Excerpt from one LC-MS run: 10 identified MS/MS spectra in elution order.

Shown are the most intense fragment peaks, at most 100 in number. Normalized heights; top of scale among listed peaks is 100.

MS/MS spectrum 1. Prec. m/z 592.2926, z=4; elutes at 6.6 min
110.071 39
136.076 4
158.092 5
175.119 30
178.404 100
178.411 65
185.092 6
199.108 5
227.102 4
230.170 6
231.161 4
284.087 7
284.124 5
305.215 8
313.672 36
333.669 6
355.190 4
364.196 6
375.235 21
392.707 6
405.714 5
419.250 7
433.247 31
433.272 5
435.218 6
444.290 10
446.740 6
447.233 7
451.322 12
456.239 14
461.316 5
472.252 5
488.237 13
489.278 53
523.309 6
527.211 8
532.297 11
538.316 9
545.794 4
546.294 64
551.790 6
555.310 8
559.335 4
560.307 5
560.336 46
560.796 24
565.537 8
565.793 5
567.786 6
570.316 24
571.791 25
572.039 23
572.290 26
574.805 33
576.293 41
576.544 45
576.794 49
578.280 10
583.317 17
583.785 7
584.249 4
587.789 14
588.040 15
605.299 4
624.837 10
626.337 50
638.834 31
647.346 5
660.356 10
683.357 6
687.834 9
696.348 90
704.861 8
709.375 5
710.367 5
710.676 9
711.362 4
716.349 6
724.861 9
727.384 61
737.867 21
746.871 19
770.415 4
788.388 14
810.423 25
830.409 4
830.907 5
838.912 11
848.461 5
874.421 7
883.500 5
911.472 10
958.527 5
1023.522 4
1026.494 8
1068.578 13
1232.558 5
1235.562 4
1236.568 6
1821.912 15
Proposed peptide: (tmtpro)-RPYGSPEGQDTM(ox)THNSLR
Conf.: 0.99
Close rivals: n/a
Chemical formula: C92[13C]7H157N29[15N]2O34S; Calculated monoisotopic mass: 2365.1405 Da; Observed mass: 2365.141 Da
Annotation:
175.119	y1
375.235	y3
489.278	y4
626.337	y5
313.672	y5 2+
727.384	y6
364.196	y6 2+
874.421	y7
488.237	y8 2+
461.316	b1
231.161	b1 2+
433.247	b5 2+
546.294	b7 2+
574.805	b8 2+
638.834	b9 2+
696.348	b10 2+
746.871	b11 2+
158.092	y1-NH3
472.252	y4-NH3
709.375	y6-H2O
355.190	y6-H2O 2+
810.423	y7-CH4SO
911.472	y8-CH4SO
456.239	y8-CH4SO 2+
1026.494	y9-CH4SO
848.461	b5-NH3
687.834	b10-NH3 2+
737.867	b11-H2O 2+
576.293	precursor-CH4SO 4+
587.789	precursor-H2O 4+
588.040	precursor-NH3 4+
185.092	int SP
199.108	int PE-CO
227.102	int PE
284.124	int PEG
527.211	int PEGQD
110.071	H immonium
136.076	Y immonium
305.215	whole tag
576.544	precursor-CH4SO 4+ 13C
576.794	precursor-CH4SO 4+ 13C2

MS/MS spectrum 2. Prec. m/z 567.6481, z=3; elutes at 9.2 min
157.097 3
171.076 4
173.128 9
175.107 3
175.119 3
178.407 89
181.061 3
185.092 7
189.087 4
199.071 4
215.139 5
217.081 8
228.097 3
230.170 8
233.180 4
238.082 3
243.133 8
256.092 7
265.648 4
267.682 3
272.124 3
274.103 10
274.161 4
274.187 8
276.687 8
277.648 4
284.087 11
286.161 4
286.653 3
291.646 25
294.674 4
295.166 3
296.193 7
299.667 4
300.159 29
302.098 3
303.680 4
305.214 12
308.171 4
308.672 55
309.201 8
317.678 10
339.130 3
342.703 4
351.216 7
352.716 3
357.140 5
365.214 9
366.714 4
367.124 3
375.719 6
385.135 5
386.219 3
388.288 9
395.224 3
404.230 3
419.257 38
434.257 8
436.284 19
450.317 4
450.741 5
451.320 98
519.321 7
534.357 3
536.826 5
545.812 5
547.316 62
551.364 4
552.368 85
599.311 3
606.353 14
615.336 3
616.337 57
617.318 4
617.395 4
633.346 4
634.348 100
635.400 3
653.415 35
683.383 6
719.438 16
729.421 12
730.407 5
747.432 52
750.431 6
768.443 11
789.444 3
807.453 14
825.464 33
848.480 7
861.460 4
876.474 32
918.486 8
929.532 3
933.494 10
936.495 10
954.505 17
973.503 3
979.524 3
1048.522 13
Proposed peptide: (tmtpro)-NQSLEGDTTK(tmtpro)
Conf.: 0.99
Close rivals: n/a
Chemical formula: C59[13C]14H123N15[15N]4O26; Calculated monoisotopic mass: 1699.9238 Da; Observed mass: 1699.922 Da
Annotation:
451.320	y1
552.368	y2
276.687	y2 2+
653.415	y3
768.443	y4
825.464	y5
954.505	y6
419.257	b1
547.316	b2
634.348	b3
747.432	b4
876.474	b5
933.494	b6
1048.522	b7
534.357	y2-H2O
267.682	y2-H2O 2+
635.400	y3-H2O
750.431	y4-H2O
375.719	y4-H2O 2+
807.453	y5-H2O
404.230	y5-H2O 2+
936.495	y6-H2O
616.337	b3-H2O
617.318	b3-NH3
729.421	b4-H2O
730.407	b4-NH3
519.321	a2
606.353	a3
719.438	a4
848.480	a5
189.087	int DT-CO
199.071	int DT-H2O
215.139	int LE-CO
217.081	int DT
243.133	int LE
256.092	int GDT-H2O
274.103	int GDT
284.087	int EGD-H2O
302.098	int EGD
305.214	whole tag

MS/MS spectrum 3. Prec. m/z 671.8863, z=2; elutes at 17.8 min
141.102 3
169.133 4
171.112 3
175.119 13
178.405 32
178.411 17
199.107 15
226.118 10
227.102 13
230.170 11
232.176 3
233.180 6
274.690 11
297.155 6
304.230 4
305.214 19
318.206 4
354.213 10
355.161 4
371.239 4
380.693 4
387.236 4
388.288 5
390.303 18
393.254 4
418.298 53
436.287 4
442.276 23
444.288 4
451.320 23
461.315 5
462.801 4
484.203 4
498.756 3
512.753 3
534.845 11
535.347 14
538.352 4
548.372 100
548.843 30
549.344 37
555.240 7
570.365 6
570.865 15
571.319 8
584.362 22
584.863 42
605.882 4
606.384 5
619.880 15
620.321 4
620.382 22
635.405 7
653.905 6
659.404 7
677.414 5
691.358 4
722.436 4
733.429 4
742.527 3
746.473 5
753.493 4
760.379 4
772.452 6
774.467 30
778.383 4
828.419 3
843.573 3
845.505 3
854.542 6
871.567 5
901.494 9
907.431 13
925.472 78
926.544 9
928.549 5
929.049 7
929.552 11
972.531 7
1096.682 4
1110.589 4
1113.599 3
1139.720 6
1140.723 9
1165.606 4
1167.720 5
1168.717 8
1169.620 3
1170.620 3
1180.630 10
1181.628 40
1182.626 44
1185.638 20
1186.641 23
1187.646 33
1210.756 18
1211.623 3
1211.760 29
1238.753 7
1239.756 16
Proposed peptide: (tmtpro)-LPGAEEAPVR
Conf.: 0.99
Close rivals: n/a
Chemical formula: C53[13C]7H100N14[15N]2O18; Calculated monoisotopic mass: 1341.7577 Da; Observed mass: 1341.758 Da
Annotation:
175.119	y1
371.239	y3
442.276	y4
571.319	y5
828.419	y8
925.472	y9
418.298	b1
772.452	b5
901.494	b6
972.531	b7
354.213	y3-NH3
390.303	a1
305.214	whole tag

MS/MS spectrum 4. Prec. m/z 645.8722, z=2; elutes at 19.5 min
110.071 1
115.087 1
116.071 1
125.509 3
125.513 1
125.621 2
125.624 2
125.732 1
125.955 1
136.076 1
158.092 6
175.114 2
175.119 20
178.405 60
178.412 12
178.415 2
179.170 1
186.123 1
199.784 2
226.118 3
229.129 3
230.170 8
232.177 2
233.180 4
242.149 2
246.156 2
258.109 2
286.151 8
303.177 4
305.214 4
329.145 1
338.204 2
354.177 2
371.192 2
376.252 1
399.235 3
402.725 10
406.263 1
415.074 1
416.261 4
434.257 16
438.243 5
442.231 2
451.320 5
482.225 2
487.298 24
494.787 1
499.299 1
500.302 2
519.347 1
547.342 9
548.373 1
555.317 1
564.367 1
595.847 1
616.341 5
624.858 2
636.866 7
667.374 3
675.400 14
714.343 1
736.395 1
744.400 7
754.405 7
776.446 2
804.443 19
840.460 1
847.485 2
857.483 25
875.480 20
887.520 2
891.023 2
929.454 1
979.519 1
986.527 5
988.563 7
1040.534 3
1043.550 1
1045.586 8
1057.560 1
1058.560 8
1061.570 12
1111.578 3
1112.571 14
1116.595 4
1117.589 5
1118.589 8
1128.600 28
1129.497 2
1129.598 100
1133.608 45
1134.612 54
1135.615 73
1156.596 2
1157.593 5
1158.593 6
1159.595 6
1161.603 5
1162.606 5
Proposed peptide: (tmtpro)-ELQEALGAR
Conf.: 0.99
Close rivals: n/a
Chemical formula: C49[13C]7H96N14[15N]2O18; Calculated monoisotopic mass: 1289.7264 Da; Observed mass: 1289.730 Da
Annotation:
175.119	y1
246.156	y2
303.177	y3
416.261	y4
487.298	y5
616.341	y6
744.400	y7
857.483	y8
434.257	b1
547.342	b2
675.400	b3
804.443	b4
875.480	b5
988.563	b6
1045.586	b7
158.092	y1-NH3
229.129	y2-NH3
286.151	y3-NH3
399.235	y4-NH3
840.460	y8-NH3
406.263	a1
519.347	a2
776.446	a4
847.485	a5
636.866	precursor-H2O 2+
242.149	int ALG
329.145	int QEA
371.192	int LQE
442.231	int LQEA
305.214	whole tag

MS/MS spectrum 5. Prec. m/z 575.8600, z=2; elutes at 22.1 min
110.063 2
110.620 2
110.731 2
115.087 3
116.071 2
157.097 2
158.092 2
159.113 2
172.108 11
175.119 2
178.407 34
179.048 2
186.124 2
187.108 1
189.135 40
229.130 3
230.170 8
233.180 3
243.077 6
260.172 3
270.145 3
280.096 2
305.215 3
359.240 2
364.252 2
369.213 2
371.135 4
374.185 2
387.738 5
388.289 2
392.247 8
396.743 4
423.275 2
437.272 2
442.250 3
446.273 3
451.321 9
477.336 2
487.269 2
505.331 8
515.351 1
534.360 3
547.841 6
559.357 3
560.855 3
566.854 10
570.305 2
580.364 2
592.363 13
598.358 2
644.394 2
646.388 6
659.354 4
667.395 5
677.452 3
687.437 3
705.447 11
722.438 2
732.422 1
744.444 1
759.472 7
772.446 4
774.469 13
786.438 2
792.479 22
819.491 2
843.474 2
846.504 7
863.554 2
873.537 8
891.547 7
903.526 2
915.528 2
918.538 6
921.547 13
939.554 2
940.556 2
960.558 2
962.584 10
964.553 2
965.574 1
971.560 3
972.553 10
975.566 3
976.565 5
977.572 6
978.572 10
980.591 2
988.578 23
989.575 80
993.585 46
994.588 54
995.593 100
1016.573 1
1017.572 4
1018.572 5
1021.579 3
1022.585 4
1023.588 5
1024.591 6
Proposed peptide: (tmtpro)-SLSLLASR
Conf.: 0.90
Close rivals: n/a
Chemical formula: C44[13C]7H92N12[15N]2O15; Calculated monoisotopic mass: 1149.7042 Da; Observed mass: 1149.705 Da
Annotation:
175.119	y1
446.273	y4
559.357	y5
646.388	y6
759.472	y7
392.247	b1
505.331	b2
592.363	b3
705.447	b4
158.092	y1-NH3
687.437	b4-H2O
364.252	a1
477.336	a2
677.452	a4
566.854	precursor-H2O 2+
305.215	whole tag

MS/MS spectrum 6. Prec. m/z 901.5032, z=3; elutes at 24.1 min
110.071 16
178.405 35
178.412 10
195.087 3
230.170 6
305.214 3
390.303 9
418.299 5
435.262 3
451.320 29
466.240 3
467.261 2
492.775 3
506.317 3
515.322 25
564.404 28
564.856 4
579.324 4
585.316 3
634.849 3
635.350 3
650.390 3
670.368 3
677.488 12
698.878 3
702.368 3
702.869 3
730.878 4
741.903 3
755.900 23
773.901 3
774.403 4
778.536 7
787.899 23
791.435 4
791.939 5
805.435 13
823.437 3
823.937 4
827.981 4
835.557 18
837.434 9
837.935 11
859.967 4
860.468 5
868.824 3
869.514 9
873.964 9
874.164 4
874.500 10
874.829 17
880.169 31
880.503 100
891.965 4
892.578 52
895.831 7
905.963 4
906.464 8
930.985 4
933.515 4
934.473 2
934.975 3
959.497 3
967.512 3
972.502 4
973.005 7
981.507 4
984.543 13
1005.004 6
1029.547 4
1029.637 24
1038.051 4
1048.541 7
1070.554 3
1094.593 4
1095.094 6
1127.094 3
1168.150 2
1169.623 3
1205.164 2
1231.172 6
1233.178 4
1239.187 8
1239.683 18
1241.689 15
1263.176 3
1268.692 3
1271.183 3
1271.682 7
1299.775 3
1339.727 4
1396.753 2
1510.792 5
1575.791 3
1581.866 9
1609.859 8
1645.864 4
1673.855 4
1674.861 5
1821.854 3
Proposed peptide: (tmtpro)-IM(ox)RPDDANVAGNVHGGTILK(tmtpro)
Conf.: 0.99
Close rivals: n/a
Chemical formula: C104[13C]14H198N30[15N]4O35S; Calculated monoisotopic mass: 2701.4831 Da; Observed mass: 2701.488 Da
Annotation:
451.320	y1
564.404	y2
677.488	y3
778.536	y4
835.557	y5
892.578	y6
1029.637	y7
515.322	y7 2+
564.856	y8 2+
1299.775	y10
650.390	y10 2+
827.981	y14 2+
418.299	b1
933.515	b5
467.261	b5 2+
1048.541	b6
702.368	b10 2+
730.878	b11 2+
787.899	b12 2+
1673.855	b13
837.434	b13 2+
905.963	b14 2+
934.473	b15 2+
506.317	y7-H2O 2+
869.514	b5-CH4SO
984.543	b6-CH4SO
1169.623	b8-CH4SO
1268.692	b9-CH4SO
1339.727	b10-CH4SO
1396.753	b11-CH4SO
1510.792	b12-CH4SO
1609.859	b13-CH4SO
1005.004	b17-NH3 2+
390.303	a1
1645.864	a13
880.169	precursor-CH4SO 3+
895.831	precursor-NH3 3+
110.071	H immonium
305.214	whole tag
702.869	b10 2+ 13C
837.935	b13 2+ 13C
906.464	b14 2+ 13C
934.975	b15 2+ 13C
1674.861	b13 13C

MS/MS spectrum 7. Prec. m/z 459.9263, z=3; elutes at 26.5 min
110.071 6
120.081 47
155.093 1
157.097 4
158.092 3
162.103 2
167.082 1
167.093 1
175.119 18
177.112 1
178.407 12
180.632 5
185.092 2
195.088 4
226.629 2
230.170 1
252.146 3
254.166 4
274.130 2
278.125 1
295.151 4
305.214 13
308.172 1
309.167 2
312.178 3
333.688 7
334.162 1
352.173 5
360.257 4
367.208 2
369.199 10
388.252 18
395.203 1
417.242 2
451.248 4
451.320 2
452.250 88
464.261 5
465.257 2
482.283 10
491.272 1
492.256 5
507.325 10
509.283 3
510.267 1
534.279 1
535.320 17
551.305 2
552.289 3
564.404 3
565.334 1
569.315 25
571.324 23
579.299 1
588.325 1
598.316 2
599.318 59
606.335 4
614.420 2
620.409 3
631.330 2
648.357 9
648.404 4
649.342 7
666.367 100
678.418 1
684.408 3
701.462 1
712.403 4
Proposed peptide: (tmtpro)-M(ox)FLPSLGHR
Conf.: 0.99
Close rivals: n/a
Chemical formula: C56[13C]7H101N15[15N]2O15S; Calculated monoisotopic mass: 1376.7559 Da; Observed mass: 1376.757 Da
Annotation:
175.119	y1
312.178	y2
369.199	y3
482.283	y4
569.315	y5
666.367	y6
333.688	y6 2+
452.250	b1
599.318	b2
712.403	b3
158.092	y1-NH3
295.151	y2-NH3
352.173	y3-NH3
465.257	y4-NH3
551.305	y5-H2O
552.289	y5-NH3
648.357	y6-H2O
649.342	y6-NH3
535.320	b2-CH4SO
648.404	b3-CH4SO
571.324	a2
684.408	a3
157.097	int PS-CO
167.082	int PS-H2O
167.093	int GH-CO
185.092	int PS
195.088	int GH
308.172	int LGH
395.203	int SLGH
492.256	int PSLGH
110.071	H immonium
120.081	F immonium
305.214	whole tag

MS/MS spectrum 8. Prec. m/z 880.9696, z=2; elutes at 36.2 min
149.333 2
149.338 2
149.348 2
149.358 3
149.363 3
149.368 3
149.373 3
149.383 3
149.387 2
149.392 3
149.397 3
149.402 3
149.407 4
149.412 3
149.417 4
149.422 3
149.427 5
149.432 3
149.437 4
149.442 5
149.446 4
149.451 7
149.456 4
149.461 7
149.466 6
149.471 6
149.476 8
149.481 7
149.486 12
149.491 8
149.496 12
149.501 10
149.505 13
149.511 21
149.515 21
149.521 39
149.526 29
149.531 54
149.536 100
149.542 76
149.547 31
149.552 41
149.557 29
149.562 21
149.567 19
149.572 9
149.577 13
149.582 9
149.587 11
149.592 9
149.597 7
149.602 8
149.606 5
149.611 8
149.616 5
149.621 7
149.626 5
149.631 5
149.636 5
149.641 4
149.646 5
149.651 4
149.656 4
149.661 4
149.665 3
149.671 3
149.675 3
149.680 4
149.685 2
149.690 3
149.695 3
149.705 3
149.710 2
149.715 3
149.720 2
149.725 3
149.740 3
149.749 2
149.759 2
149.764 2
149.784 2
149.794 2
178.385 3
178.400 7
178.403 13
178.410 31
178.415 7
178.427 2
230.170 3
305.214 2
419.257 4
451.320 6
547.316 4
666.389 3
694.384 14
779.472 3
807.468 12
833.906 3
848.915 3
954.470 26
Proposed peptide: (tmtpro)-NQFIPC(cam)MDK(tmtpro)
Conf.: 0.90
Close rivals: n/a
Chemical formula: C65[13C]14H127N15[15N]4O21S2; Calculated monoisotopic mass: 1759.9246 Da; Observed mass: 1759.925 Da
Annotation:
451.320	y1
954.470	y5
419.257	b1
547.316	b2
694.384	b3
807.468	b4
666.389	a3
779.472	a4
305.214	whole tag

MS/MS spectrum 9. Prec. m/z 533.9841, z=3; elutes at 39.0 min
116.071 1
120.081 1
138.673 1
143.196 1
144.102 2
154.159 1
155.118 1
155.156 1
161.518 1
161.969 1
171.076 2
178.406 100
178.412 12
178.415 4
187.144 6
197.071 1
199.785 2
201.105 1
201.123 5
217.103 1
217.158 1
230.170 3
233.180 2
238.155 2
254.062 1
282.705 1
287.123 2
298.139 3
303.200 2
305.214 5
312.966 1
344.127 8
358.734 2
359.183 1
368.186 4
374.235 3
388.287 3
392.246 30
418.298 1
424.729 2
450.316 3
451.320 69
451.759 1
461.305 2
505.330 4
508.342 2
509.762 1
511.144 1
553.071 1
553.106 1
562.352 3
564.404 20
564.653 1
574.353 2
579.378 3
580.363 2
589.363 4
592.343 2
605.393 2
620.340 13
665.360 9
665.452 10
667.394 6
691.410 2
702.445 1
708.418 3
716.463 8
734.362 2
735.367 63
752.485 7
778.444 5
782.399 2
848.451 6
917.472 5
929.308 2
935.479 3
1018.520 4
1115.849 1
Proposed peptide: (tmtpro)-SPMDLSTIK(tmtpro)
Conf.: 0.90
Close rivals: n/a
Chemical formula: C58[13C]14H124N12[15N]4O21S; Calculated monoisotopic mass: 1598.9199 Da; Observed mass: 1598.930 Da
Annotation:
451.320	y1
564.404	y2
282.705	y2 2+
665.452	y3
752.485	y4
392.246	b1
620.340	b3
735.367	b4
848.451	b5
935.479	b6
917.472	b6-H2O
1018.520	b7-H2O
461.305	a2
592.343	a3
201.123	int LS
344.127	int PMD
305.214	whole tag

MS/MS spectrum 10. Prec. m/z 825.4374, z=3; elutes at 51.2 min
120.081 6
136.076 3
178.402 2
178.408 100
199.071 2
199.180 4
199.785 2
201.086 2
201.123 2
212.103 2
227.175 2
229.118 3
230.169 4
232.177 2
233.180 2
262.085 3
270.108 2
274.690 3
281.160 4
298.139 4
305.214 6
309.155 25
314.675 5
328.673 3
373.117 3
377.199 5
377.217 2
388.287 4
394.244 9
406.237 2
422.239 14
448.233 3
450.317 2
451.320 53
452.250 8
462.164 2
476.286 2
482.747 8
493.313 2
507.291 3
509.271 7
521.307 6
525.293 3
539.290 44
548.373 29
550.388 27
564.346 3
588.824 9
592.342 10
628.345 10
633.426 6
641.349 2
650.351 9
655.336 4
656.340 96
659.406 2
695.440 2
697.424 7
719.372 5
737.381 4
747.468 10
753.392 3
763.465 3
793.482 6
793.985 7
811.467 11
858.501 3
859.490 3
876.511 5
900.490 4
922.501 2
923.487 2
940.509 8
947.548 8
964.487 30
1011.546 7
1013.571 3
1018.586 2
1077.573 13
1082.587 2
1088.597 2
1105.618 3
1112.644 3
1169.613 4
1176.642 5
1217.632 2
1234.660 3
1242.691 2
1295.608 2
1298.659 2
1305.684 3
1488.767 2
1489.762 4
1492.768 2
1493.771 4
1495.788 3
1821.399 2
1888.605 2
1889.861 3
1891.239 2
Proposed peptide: (tmtpro)-M(ox)GFPPNIVESAAENM(ox)VK(tmtpro)
Conf.: 0.99
Close rivals: n/a
Chemical formula: C96[13C]14H178N22[15N]4O33S2; Calculated monoisotopic mass: 2473.2842 Da; Observed mass: 2473.290 Da
Annotation:
451.320	y1
550.388	y2
697.424	y3
811.467	y4
406.237	y4 2+
940.509	y5
1011.546	y6
1082.587	y7
1169.613	y8
1298.659	y9
452.250	b1
509.271	b2
656.340	b3
753.392	b4
964.487	b6
1077.573	b7
1176.642	b8
1305.684	b9
633.426	y3-CH4SO
747.468	y4-CH4SO
876.511	y5-CH4SO
922.501	y5-H2O
923.487	y5-NH3
947.548	y6-CH4SO
1018.586	y7-CH4SO
1105.618	y8-CH4SO
1234.660	y9-CH4SO
1493.771	y11-NH3
592.342	b3-CH4SO
900.490	b6-CH4SO
1013.571	b7-CH4SO
1112.644	b8-CH4SO
628.345	a3
309.155	int PPN
422.239	int PPNI
462.164	int AENM(ox)
521.307	int PPNIV
650.351	int PPNIVE
120.081	F immonium
305.214	whole tag

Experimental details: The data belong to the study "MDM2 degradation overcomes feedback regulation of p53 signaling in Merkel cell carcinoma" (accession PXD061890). The sample analysed here came from Homo sapiens. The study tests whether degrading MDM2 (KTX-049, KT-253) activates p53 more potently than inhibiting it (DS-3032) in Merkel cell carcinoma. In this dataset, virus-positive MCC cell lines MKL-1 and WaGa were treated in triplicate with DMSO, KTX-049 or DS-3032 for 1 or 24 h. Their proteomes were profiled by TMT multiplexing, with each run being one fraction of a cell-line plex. Digestion protease: trypsin. MS2 spectra: HCD, acquired on Orbitrap Fusion Lumos.